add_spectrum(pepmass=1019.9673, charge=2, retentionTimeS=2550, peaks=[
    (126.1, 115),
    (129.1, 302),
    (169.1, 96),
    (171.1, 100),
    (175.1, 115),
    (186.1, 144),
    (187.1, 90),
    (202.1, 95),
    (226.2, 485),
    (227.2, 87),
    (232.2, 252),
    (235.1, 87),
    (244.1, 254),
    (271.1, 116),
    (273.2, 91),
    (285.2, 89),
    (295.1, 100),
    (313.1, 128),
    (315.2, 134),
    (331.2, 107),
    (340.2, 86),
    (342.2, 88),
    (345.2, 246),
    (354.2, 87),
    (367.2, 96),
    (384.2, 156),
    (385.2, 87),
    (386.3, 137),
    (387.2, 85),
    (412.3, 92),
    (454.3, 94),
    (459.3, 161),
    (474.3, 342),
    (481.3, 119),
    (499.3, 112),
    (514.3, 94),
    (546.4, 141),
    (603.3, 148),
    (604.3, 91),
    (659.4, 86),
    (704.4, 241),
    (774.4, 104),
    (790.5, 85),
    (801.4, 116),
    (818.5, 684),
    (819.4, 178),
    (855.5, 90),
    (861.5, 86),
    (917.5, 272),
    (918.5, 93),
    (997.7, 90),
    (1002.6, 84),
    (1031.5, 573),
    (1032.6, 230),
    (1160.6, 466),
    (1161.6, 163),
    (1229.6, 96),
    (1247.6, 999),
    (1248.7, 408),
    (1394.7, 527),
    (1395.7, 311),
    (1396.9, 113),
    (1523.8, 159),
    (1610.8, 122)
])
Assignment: GSVANSEFSENVNTEELGR
Match confidence: 0.99
Chemical formula: C83H131N25O35; Explained intensity: 67%; Bond coverage: 16 of 18; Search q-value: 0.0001; Protein match: MICOS complex subunit MIC19 (A0A913X127); Location: 87-105; Measured neutral mass: 2037.920 Da; Residues whose order the peaks leave open: G1-V3
Matched peaks: 175.1 y(1) | 232.2 y(2) | 345.2 y(3) | 474.3 y(4) | 603.3 y(5) | 704.4 y(6) | 818.5 y(7) | 917.5 y(8) | 1031.5 y(9) | 1160.6 y(10) | 1247.6 y(11) | 1394.7 y(12) | 1523.8 y(13) | 1610.8 y(14) | 244.1 b(3) | 315.2 b(4) | 801.4 y(7)-17 | 1229.6 y(11)-18 | 226.2 b(3)-18 | 412.3 b(5)-17 | 499.3 b(6)-17 | 774.4 b(8)-18 | 819.4 y(7)+i | 918.5 y(8)+i | 1032.6 y(9)+i | 1161.6 y(10)+i | 1248.7 y(11)+i | 1395.7 y(12)+i

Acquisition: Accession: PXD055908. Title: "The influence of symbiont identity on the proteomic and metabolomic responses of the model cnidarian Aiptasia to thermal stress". Taxonomy: Exaiptasia diaphana. Sample details: material: host tissue fraction (symbionts removed). The peptides result from digestion with trypsin. Acquisition details: instrument Orbitrap Fusion Lumos, fragmentation HCD. Low-resolution MS/MS; allow 0.5 m/z on fragment masses.